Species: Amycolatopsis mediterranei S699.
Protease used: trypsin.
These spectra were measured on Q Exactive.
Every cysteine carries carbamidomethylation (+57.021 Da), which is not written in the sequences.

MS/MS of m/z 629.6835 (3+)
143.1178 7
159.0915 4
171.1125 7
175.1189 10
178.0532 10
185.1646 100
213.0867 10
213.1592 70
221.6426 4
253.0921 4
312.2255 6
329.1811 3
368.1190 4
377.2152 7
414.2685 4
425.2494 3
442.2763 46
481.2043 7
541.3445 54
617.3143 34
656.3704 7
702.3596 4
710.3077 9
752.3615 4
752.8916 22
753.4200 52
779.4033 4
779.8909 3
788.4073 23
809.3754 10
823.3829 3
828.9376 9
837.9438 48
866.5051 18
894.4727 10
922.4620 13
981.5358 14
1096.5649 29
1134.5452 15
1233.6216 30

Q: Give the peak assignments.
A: internal VA-CO 143.1178, internal VA 171.1125, y1 175.1189, a2 185.1646, internal PD 213.0867, b2 213.1592, y4²⁺ 221.6426, internal HD 253.0921, b3 312.2255, internal VATG 329.1811, internal HDD 368.1190, y7²⁺ 377.2152, y4-NH3 425.2494, y4 442.2763, internal IHDD 481.2043, y11²⁺ 617.3143, y6 656.3704, y13²⁺ 702.3596, y14²⁺ 752.8916, y7 753.4200, y15-H2O²⁺ 779.4033, y15-NH3²⁺ 779.8909, y15²⁺ 788.4073, y16-H2O²⁺ 828.9376, y16²⁺ 837.9438, y8 866.5051, y17²⁺ 894.4727, y9 981.5358, y10 1096.5649, y11 1233.6216

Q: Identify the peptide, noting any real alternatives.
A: VLVATGIHDDLPDVPGLR
Probability: 99%

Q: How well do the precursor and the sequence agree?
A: Taking 629.6827 as the calculated m/z, the error equals +1.3 ppm.

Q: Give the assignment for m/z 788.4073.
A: Ion: y15²⁺. m/z: 788.4073. Corresponds to the last 15 residues (ATGIHDDLPDVPGLR), charge 2+.

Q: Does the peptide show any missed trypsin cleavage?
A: There are none.

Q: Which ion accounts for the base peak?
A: Peak m/z 185.1646 -> a2: the first 2 residues (VL), charge 1+, minus CO.